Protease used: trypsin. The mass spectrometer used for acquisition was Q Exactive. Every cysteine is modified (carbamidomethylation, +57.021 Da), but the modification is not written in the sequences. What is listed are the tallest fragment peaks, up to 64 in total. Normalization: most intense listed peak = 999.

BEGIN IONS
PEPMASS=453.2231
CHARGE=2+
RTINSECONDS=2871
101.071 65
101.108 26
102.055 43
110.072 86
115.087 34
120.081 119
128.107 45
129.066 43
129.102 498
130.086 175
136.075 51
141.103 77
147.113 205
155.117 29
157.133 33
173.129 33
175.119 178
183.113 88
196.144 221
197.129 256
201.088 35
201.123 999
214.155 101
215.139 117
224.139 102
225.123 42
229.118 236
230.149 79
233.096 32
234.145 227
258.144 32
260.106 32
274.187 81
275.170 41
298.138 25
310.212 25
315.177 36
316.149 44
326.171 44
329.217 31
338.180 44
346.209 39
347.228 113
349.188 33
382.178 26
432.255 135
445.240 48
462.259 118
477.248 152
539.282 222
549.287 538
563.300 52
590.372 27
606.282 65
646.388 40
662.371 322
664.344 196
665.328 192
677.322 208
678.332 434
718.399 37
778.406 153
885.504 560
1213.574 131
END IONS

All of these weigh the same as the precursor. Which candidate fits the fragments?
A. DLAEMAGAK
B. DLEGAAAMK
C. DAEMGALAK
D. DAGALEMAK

The answer is DLAEMAGAK, option A.

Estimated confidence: 0.99
Interpreted peaks:
- 101.108: imm K
- 102.055: imm E
- 129.102: y1-H2O
- 130.086: y1-NH3
- 147.113: y1
- 201.123: a2
- 229.118: b2
- 258.144: y3-NH3
- 260.106: internal MAG
- 275.170: y3
- 346.209: y4
- 477.248: y5
- 606.282: y6
- 677.322: y7